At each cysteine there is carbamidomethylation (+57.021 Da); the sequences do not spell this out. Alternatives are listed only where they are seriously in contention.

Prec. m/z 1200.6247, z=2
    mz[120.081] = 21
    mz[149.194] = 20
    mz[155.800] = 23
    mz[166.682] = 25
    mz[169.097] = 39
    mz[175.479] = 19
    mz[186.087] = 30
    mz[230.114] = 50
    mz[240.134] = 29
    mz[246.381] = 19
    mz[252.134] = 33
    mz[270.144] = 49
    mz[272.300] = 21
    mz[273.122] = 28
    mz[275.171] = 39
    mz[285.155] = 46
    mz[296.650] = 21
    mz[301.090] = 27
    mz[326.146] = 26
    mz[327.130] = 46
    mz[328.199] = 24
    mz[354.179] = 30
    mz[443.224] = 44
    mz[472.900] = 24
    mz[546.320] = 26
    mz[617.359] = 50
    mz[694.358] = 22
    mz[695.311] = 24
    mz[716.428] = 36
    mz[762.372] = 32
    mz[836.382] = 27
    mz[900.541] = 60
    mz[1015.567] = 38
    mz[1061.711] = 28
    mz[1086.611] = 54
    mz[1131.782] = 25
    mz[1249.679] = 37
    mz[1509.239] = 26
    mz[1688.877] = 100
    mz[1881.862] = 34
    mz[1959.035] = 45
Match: VANASPATPDNLYADALVASALAGK
ID confidence: 0.90
Molecular formula: C105H170N28O36
Mass error: +0.7 ppm
Explained intensity: 52%
Bond coverage: 11 of 24
Ion assignments:
    mz[120.081] = 21 none
    mz[149.194] = 20 none
    mz[155.800] = 23 none
    mz[166.682] = 25 none
    mz[169.097] = 39 none
    mz[175.479] = 19 none
    mz[186.087] = 30 none
    mz[230.114] = 50 int ASA
    mz[240.134] = 29 none
    mz[246.381] = 19 none
    mz[252.134] = 33 int PAT-H2O
    mz[270.144] = 49 int PAT
    mz[272.300] = 21 none
    mz[273.122] = 28 none
    mz[275.171] = 39 y3
    mz[285.155] = 46 b3
    mz[296.650] = 21 none
    mz[301.090] = 27 none
    mz[326.146] = 26 none
    mz[327.130] = 46 int PDN
    mz[328.199] = 24 none
    mz[354.179] = 30 none
    mz[443.224] = 44 b5
    mz[472.900] = 24 none
    mz[546.320] = 26 y6
    mz[617.359] = 50 y7
    mz[694.358] = 22 b8-H2O
    mz[695.311] = 24 none
    mz[716.428] = 36 y8
    mz[762.372] = 32 none
    mz[836.382] = 27 none
    mz[900.541] = 60 y10
    mz[1015.567] = 38 y11
    mz[1061.711] = 28 none
    mz[1086.611] = 54 y12
    mz[1131.782] = 25 none
    mz[1249.679] = 37 y13
    mz[1509.239] = 26 none
    mz[1688.877] = 100 y17
    mz[1881.862] = 34 none
    mz[1959.035] = 45 none

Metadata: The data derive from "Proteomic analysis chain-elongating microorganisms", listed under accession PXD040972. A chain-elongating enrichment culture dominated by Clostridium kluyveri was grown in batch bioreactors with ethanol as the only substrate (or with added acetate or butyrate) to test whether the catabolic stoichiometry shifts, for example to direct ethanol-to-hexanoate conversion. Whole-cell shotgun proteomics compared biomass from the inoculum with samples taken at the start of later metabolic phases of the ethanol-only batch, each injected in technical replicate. Cell pellets lysed by bead beating in TEAB/NaDOC/B-PER, TCA precipitation, reduction, alkylation, trypsin digestion, HLB SPE; nanoLC C18 (EASY-nLC 1200) with Q Exactive Plus Orbitrap, DDA top 10, label-free quantification. The sample: organism: Clostridium kluyveri-dominated enrichment culture; material: cell pellet; medium: mineral medium. Proteins were cut into peptides with trypsin. Fragmentation type: HCD.